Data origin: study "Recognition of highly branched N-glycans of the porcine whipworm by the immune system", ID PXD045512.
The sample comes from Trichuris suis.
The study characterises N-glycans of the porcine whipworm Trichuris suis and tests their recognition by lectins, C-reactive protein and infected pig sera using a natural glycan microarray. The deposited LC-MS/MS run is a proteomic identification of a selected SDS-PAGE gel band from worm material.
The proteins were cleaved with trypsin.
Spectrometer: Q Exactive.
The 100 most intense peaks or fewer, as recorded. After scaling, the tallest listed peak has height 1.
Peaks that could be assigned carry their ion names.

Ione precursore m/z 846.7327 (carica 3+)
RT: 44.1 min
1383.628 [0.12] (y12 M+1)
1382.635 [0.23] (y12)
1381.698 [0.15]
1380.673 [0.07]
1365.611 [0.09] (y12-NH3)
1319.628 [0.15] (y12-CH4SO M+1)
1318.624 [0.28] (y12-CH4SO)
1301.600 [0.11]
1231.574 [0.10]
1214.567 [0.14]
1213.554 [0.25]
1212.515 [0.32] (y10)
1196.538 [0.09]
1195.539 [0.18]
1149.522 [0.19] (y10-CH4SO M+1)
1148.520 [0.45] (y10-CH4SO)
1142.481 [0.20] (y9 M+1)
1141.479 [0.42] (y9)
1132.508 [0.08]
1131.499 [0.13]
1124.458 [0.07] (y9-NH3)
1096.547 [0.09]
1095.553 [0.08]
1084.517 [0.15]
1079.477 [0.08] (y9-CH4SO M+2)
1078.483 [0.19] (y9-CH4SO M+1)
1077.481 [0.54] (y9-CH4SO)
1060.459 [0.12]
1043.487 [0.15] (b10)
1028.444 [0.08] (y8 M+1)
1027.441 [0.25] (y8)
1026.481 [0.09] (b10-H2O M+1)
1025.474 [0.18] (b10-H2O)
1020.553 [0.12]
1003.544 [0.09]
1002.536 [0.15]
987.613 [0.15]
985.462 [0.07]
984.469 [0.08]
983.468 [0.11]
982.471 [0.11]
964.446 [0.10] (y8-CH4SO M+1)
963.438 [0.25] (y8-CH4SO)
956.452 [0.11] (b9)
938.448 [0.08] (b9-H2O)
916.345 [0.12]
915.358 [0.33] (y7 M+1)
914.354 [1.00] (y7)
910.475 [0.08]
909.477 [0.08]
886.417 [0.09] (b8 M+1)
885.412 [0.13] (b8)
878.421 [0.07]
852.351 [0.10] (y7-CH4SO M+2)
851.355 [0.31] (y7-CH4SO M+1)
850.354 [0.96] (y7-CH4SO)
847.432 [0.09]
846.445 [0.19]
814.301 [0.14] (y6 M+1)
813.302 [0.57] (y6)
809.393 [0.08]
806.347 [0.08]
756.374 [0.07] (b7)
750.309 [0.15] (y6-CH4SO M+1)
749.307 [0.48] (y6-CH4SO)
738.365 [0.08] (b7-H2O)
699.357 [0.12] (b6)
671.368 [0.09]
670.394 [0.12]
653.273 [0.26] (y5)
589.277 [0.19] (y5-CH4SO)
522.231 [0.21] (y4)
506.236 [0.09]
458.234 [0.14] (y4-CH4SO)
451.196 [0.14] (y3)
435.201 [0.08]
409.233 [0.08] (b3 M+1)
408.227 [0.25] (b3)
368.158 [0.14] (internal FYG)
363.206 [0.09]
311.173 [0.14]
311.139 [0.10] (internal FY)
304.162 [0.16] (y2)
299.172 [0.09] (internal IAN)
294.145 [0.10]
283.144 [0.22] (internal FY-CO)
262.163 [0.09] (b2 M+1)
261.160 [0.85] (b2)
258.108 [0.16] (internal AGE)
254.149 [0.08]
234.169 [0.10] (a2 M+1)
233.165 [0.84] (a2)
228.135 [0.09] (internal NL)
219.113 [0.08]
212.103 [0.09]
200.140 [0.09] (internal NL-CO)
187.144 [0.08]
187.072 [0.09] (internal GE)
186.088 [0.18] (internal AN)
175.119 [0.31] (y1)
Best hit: FLFYGAGEASIGIANLTC[Carbamidomethyl]MAM[Oxidation]ER
Assignment confidence: moderate
Could also be: FLFYGAGEASIGIANLTC[Carbamidomethyl]M[Oxidation]AMER (very weak)
The fragments leave the site open.